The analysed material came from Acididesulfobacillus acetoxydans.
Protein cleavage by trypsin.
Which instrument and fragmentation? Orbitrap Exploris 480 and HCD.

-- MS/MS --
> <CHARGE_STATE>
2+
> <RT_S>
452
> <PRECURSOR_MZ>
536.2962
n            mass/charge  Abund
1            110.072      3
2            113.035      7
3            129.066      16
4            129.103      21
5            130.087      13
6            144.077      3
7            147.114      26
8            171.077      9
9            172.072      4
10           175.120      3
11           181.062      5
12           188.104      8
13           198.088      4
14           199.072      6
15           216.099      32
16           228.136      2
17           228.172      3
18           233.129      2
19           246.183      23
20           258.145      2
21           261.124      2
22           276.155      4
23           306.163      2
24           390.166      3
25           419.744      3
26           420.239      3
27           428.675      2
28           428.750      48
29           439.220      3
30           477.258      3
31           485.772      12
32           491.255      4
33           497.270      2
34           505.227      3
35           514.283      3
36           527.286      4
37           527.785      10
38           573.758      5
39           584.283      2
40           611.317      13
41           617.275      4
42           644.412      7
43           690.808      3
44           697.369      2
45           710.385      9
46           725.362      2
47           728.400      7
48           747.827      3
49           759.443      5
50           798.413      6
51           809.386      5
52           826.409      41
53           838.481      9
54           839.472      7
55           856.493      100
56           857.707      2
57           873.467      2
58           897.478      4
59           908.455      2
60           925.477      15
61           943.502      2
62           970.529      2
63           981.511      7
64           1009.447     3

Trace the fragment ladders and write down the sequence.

Precursor m/z 536.2962, charge 2+, neutral mass 1070.578 Da.

The y series goes from the C-terminus, and its starting value is water plus a proton (19.018):
y1 147.114: +128.096 = K
y2 246.183: +99.069 = V
y? 644.412: +398.229 = residues left unassigned
y? 759.443: +115.031 = D
y? 856.493: +97.050 = P
y? 970.529: +114.036 = N
Step from the final y ion to the whole peptide (MH+): 101.06 = T

Here is the b series, read from the N-terminus and starting from a proton (1.007):
b2 216.099: +215.092 = tentatively N + T, or Q + S, order unknown
b? 584.283: +368.184 = residues left unassigned
b? 697.369: +113.086 = L/I
b? 826.409: +129.040 = E
b? 925.477: +99.068 = V
What remains between the final b ion and the whole peptide (MH+, less water)? 128.10 = K

b 584.283 plus y 644.412 differs from the neutral mass plus two protons by 156.10 = R

TNPDRLEVK is the matched peptide, and its calculated mass is 1070.572 Da. Note that the steps do not separate L from I.

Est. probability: 0.99
Identified fragments: 856.493: y7, 428.750: y7 2+, 826.409: b7, 216.099: b2, 147.114: y1, 246.183: y2, 129.103: y1-H2O, 925.477: b8, 130.087: y1-NH3, 611.317: internal PDRLE, 485.772: y8 2+, 527.785: parent-NH3 2+, 710.385: internal PDRLEV, 838.481: y7-H2O, 188.104: a2, 644.412: y5, 839.472: y7-NH3, 199.072: b2-NH3, 798.413: a7, 809.386: b7-NH3, 759.443: y6, 897.478: a8, 527.286: parent-H2O 2+, 198.088: b2-H2O, 477.258: y8-NH3 2+, 419.744: y7-H2O 2+, 420.239: y7-NH3 2+, 228.172: y2-H2O, 697.369: b6, 584.283: b5, 908.455: b8-NH3, 970.529: y8